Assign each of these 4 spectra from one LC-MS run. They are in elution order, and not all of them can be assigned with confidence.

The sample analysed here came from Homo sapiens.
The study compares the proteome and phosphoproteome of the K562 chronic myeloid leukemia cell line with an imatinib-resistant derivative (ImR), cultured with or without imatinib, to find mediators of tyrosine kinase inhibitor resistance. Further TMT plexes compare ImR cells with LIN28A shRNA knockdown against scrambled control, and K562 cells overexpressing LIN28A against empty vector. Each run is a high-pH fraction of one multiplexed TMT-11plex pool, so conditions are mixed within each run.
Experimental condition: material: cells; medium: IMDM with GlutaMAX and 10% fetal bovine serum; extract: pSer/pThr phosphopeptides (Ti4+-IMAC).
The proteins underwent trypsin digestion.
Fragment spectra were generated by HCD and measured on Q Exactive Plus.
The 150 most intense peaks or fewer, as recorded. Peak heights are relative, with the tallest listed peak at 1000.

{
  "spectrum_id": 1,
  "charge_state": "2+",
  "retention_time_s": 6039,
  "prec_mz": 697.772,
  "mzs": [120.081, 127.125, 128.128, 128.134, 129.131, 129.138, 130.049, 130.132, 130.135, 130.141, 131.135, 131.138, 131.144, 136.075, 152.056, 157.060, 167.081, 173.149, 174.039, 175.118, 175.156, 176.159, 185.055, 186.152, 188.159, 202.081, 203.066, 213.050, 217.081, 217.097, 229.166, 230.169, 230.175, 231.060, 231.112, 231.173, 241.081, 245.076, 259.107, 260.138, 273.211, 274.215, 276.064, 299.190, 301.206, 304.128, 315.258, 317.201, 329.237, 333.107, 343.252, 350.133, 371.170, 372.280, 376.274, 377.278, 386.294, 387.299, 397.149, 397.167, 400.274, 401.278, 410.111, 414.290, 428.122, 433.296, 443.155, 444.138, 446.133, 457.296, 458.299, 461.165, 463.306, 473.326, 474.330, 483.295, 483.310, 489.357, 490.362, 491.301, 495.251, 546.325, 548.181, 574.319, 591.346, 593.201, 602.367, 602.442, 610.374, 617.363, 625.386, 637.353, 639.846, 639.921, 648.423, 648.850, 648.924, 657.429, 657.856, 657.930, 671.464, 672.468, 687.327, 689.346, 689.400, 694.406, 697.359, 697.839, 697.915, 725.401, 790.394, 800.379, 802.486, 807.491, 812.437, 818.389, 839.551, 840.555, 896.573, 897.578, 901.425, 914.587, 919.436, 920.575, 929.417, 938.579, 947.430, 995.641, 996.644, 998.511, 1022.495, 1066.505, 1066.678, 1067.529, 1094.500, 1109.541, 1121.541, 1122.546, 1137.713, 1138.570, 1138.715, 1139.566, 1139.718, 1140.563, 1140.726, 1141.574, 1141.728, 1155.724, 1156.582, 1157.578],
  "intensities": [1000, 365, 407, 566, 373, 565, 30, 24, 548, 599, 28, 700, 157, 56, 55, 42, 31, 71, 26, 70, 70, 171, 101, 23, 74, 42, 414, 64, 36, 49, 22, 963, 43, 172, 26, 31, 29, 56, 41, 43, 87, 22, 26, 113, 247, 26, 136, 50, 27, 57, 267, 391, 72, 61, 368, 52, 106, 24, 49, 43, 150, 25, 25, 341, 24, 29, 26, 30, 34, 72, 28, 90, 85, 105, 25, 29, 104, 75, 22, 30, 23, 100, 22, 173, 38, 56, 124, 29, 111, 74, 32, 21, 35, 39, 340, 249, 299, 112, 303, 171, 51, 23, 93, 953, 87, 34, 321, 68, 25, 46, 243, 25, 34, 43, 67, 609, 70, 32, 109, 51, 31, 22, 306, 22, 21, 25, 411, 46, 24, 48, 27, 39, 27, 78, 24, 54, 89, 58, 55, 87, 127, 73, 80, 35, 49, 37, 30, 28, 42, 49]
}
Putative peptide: (+229.16)-IAC(+57.02)DEEFS(+79.97)D
P(correct): 0.99
Share of listed intensity explained: 57%
Species: Homo sapiens
Precursor neutral mass: 1393.529 Da
Peak annotations: Imm-F at 120.081; reporter at 127.125; reporter at 128.128; reporter at 128.134; reporter at 129.131; reporter at 129.138; reporter at 130.132; reporter at 130.135; reporter at 130.141; reporter at 131.135; reporter at 131.138; reporter at 131.144; y2-H3PO4+ at 203.066; whole tag at 230.169; a1+ at 315.258; b1+ at 343.252; y3-H3PO4+ at 350.133; a2+ at 386.294; a2+ 13C at 387.299; b2+ at 414.290; a3+ at 546.325; b3+ at 574.319; b4+ at 689.346; a5+ at 790.394; b5-H2O+ at 800.379; b5+ at 818.389; a6+ at 919.436; b6-H2O+ at 929.417; b6+ at 947.430; a7+ at 1066.505; b7+ at 1094.500

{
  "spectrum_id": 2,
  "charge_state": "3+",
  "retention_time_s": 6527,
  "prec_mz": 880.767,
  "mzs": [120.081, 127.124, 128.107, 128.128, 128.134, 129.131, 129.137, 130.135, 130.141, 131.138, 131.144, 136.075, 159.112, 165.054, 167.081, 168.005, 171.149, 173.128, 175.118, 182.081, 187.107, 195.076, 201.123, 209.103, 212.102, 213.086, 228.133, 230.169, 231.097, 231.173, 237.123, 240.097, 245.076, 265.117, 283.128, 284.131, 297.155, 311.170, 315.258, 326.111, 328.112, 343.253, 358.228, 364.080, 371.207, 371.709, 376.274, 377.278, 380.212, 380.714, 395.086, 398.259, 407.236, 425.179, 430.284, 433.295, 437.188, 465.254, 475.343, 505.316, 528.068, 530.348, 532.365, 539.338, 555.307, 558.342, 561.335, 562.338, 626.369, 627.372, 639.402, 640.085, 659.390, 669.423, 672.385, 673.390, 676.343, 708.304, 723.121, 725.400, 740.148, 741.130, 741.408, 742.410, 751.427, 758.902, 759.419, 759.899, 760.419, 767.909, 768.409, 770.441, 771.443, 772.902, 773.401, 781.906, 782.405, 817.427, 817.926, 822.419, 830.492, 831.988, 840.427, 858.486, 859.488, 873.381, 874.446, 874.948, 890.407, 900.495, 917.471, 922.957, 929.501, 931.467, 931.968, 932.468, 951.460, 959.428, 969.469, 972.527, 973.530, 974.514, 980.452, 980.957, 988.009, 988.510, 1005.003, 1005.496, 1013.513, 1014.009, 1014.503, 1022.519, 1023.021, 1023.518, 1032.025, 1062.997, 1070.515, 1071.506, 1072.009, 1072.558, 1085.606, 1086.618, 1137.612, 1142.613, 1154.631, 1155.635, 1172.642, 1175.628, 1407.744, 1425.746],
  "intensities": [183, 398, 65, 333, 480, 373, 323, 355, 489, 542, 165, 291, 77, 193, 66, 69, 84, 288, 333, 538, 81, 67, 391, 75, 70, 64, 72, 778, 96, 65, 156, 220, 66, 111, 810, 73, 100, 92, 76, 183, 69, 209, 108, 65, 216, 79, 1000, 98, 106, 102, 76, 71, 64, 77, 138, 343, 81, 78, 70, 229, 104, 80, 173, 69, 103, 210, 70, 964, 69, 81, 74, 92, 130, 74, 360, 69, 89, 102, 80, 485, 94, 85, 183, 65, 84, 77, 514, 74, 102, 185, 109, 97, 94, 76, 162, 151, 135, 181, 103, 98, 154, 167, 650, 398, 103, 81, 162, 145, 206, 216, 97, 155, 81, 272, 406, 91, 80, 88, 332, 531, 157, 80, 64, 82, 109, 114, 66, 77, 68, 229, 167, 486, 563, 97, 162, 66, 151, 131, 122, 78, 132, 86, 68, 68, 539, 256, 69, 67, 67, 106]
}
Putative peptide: (+229.16)-LSQNSVNLSPSS(+79.97)HANNLSVVTY
P(correct): 0.35
Could also be: (+229.16)-LSQNSVNLS(+79.97)PSSHANNLSVVTY, probability 0.35; (+229.16)-LSQNSVNLSPS(+79.97)SHANNLSVVTY, probability 0.30
The doubt is over which residue is modified.
Species: Homo sapiens
Precursor neutral mass: 2639.279 Da
Peak annotations, taking the likeliest candidate: reporter at 127.124; reporter at 128.128; reporter at 128.134; reporter at 129.131; reporter at 129.137; reporter at 130.135; reporter at 130.141; reporter at 131.138; reporter at 131.144; Imm-Y at 136.075; y1+ at 182.081; whole tag at 230.169; whole tag 13C at 231.173; y2-H2O+ at 265.117; y2+ at 283.128; y2+ 13C at 284.131; a1+ at 315.258; b1+ at 343.253; b2+ at 430.284; internal-HANN at 437.188; a3+ at 530.348; b3+ at 558.342; b4+ at 672.385; b4+ 13C at 673.390; b5-H2O+ at 741.408; b5-H2O+ 13C at 742.410; b5+ at 759.419; b5+ 13C at 760.419; b13-H3PO4++ at 781.906; b13-H3PO4++ 13C at 782.405; b14-H3PO4++ at 817.427; b14-H3PO4++ 13C at 817.926; a6+ at 830.492; b6+ at 858.486; b6+ 13C at 859.488; b15-H3PO4++ at 874.446; b15-H3PO4++ 13C at 874.948; b16-H3PO4++ at 931.467; b16-H3PO4++ 13C at 931.968; b16-H3PO4++ 13C2 at 932.468; b7+ at 972.527; b7+ 13C at 973.530; b16++ at 980.452; b16++ 13C at 980.957; b17-H3PO4++ at 988.009; b17-H3PO4++ 13C at 988.510; b8+ at 1085.606; b8+ 13C at 1086.618; b9-H2O+ at 1154.631; b9-H2O+ 13C at 1155.635; b9+ at 1172.642; b12-H3PO4+ at 1425.746

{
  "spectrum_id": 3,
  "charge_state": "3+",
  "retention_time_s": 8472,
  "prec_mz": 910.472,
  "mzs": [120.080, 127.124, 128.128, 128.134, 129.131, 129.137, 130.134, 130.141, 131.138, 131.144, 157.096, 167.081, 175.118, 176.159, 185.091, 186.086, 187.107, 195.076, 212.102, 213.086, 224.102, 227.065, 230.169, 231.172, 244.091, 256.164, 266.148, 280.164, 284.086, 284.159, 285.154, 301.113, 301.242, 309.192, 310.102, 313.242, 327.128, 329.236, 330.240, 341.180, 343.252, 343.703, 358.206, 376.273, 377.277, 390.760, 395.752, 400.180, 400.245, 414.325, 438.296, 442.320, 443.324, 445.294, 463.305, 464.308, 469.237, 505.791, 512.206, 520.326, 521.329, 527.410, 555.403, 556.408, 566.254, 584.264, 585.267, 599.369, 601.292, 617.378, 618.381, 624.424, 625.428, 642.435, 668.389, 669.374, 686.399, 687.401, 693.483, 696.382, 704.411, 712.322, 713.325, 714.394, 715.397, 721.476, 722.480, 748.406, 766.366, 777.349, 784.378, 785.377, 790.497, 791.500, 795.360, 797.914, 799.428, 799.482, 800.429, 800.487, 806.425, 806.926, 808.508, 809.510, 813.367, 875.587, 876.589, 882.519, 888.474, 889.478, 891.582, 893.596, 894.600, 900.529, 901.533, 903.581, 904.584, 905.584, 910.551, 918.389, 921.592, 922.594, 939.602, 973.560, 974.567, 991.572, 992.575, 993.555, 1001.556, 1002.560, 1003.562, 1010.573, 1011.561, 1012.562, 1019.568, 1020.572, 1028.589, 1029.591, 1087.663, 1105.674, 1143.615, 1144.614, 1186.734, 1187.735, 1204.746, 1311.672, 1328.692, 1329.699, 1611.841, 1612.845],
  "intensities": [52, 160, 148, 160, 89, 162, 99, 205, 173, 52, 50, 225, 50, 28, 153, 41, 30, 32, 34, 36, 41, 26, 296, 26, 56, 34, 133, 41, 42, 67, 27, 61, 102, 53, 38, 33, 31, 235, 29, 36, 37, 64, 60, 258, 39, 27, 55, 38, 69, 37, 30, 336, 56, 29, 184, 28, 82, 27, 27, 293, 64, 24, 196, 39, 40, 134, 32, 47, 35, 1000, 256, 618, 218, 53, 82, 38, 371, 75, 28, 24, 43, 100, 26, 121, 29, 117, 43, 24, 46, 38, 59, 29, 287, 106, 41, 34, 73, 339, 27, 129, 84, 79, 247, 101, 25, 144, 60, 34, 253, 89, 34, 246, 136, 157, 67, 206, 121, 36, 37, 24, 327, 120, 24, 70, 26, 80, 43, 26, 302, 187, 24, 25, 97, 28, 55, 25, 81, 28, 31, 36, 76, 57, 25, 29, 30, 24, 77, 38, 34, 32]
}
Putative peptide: (+229.16)-VLLS(+79.97)PSIPSVGQDQTLS(+79.97)PGSK(+229.16) picked at isotope +1
P(correct): 0.90
Could also be: (+229.16)-VLLSPS(+79.97)IPSVGQDQTLS(+79.97)PGSK(+229.16) picked at isotope +1, probability 0.10
The doubt is over which residue is modified.
Share of listed intensity explained: 76%
Species: Homo sapiens
Precursor neutral mass: 2728.394 Da (M+1 peak)
Peak annotations, taking the likeliest candidate: reporter at 127.124; reporter at 128.128; reporter at 128.134; reporter at 129.131; reporter at 129.137; reporter at 130.134; reporter at 130.141; reporter at 131.138; reporter at 131.144; internal-VG at 157.096; internal-PS-H2O at 167.081; internal-PS at 185.091; internal-GQ at 186.086; internal-SV at 187.107; whole tag at 230.169; whole tag 13C at 231.172; internal-QD at 244.091; internal-PSV-H2O at 266.148; internal-PSV at 284.159; internal-VGQ at 285.154; internal-GQD at 301.113; a1+ at 301.242; y4++ at 309.192; b1+ at 329.236; b1+ 13C at 330.240; internal-PSVG at 341.180; y5-H3PO4++ at 343.703; y1+ at 376.273; y1+ 13C at 377.277; internal-VGQD at 400.180; y6-H3PO4++ at 400.245; a2+ at 414.325; b2+ at 442.320; b2+ 13C at 443.324; y2-H2O+ at 445.294; y2+ at 463.305; y2+ 13C at 464.308; internal-PSVGQ at 469.237; y3+ at 520.326; y3+ 13C at 521.329; a3+ at 527.410; b3+ at 555.403; b3+ 13C at 556.408; internal-PSVGQD at 584.264; internal-PSVGQD 13C at 585.267; y4-H2O+ at 599.369; y4+ at 617.378; y4+ 13C at 618.381; b4-H3PO4+ at 624.424; b4-H3PO4+ 13C at 625.428; y5-H3PO4+ at 686.399; y5-H3PO4+ 13C at 687.401; b5-H3PO4+ at 721.476; b5-H3PO4+ 13C at 722.480; y5-H2O+ at 766.366; y5+ at 784.378; y5+ 13C at 785.377; y6-H3PO4+ at 799.482; y6-H3PO4+ 13C at 800.487; y14-H3PO4++ at 806.425; y14-H3PO4++ 13C at 806.926; b6-H3PO4+ at 808.508; b6-H3PO4+ 13C at 809.510; b6-H2O+ at 888.474; b6-H2O+ 13C at 889.478; y7-H3PO4+ at 900.529; y7-H3PO4+ 13C at 901.533; b7-H3PO4+ at 921.592; b7-H3PO4+ 13C at 922.594; a7+ at 991.572; a7+ 13C at 992.575; b7-H2O+ at 1001.556; b7-H2O+ 13C at 1002.560; b7-H2O+ 13C2 at 1003.562; b7+ at 1019.568; b7+ 13C at 1020.572; y8-H3PO4+ at 1028.589; y8-H3PO4+ 13C at 1029.591; b9-H3PO4+ at 1105.674; y9-H3PO4+ at 1143.615; y9-H3PO4+ 13C at 1144.614; b10-H3PO4+ at 1204.746; y11-H3PO4+ at 1328.692; y11-H3PO4+ 13C at 1329.699; y14-H3PO4+ at 1611.841; y14-H3PO4+ 13C at 1612.845

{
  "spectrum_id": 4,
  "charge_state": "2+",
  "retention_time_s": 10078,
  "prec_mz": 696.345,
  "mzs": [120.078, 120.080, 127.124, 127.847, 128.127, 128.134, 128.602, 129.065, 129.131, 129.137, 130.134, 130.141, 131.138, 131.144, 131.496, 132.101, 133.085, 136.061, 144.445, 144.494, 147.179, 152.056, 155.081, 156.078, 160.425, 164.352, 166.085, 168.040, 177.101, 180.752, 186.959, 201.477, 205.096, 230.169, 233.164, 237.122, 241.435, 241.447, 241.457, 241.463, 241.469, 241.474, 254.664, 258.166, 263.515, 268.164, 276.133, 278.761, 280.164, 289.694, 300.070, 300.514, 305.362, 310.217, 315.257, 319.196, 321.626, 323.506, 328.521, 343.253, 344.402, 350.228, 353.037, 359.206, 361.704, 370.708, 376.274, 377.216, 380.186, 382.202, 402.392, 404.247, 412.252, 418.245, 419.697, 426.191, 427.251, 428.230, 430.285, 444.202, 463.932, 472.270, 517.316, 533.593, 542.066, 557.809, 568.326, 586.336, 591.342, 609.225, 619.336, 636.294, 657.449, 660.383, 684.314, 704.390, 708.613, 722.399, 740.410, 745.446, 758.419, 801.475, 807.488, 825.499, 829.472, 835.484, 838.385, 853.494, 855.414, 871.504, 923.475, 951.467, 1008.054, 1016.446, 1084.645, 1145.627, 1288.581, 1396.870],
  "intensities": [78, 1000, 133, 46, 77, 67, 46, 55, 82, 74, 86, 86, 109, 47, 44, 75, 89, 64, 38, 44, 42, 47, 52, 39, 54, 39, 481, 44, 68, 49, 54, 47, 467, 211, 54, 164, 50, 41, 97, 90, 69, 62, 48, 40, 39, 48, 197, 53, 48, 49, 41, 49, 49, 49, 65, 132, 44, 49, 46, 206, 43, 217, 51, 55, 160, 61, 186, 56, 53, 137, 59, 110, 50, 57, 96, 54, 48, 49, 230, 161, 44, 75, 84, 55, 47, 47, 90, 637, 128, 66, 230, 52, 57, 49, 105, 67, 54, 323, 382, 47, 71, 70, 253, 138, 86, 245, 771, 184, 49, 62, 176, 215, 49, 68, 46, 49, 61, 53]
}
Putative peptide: (+229.16)-LSSS(+79.97)PGLFGAF
P(correct): 0.98
Share of listed intensity explained: 45%
Species: Homo sapiens
Precursor neutral mass: 1390.675 Da
Peak annotations: Imm-F at 120.080; reporter at 127.124; reporter at 128.127; reporter at 128.134; reporter at 129.131; reporter at 129.137; reporter at 130.134; reporter at 130.141; reporter at 131.138; reporter at 131.144; y1+ at 166.085; whole tag at 230.169; y2+ at 237.122; internal-PGL at 268.164; y3-H2O+ at 276.133; a1+ at 315.257; b1+ at 343.253; b2+ at 430.285; b3+ at 517.316; b4-H3PO4+ at 586.336; b4+ at 684.314; b6-H3PO4+ at 740.410; b6+ at 838.385; b7-H3PO4+ at 853.494; a7+ at 923.475; b7+ at 951.467